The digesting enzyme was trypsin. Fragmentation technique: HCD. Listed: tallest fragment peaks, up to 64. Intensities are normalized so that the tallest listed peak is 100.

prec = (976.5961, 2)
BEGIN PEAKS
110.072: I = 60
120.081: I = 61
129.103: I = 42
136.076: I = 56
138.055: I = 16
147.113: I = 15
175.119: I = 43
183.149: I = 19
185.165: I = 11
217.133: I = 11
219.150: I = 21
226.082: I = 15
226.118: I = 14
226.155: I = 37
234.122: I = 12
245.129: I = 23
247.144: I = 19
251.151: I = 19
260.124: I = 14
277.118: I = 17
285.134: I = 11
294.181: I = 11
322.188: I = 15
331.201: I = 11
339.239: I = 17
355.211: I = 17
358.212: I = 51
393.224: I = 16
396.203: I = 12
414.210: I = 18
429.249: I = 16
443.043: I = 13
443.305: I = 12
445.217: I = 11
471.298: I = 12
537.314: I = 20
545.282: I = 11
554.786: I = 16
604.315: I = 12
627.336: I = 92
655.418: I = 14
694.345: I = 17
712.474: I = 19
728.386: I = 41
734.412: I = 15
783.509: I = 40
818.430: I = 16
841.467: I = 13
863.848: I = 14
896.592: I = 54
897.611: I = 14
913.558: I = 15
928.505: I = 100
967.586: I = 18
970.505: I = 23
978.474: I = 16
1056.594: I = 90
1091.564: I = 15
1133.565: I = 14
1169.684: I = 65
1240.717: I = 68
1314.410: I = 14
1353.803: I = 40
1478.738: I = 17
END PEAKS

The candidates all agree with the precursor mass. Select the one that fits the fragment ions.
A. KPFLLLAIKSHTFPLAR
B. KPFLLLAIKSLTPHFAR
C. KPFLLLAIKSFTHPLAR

B. Matched b and y ions by option: 11 for A, 14 for B and 11 for C.

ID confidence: very strong, 99%
Peaks accounted for: 110.072 is imm(H), 120.081 is imm(F), 175.119 is y_1, 217.133 is int. PF-CO, 226.155 is b_2, 245.129 is int. PF, 285.134 is int. HF, 355.211 is b_3-H2O, 358.212 is int. PFL, 393.224 is y_3, 471.298 is int. PFLL, 627.336 is y_5, 655.418 is int. PFLLLA, 712.474 is b_6, 728.386 is y_6, 783.509 is b_7, 841.467 is y_7, 896.592 is b_8, 928.505 is y_8, 967.586 is precursor-H2O++, 1056.594 is y_9, 1169.684 is y_10, 1240.717 is y_11, 1353.803 is y_12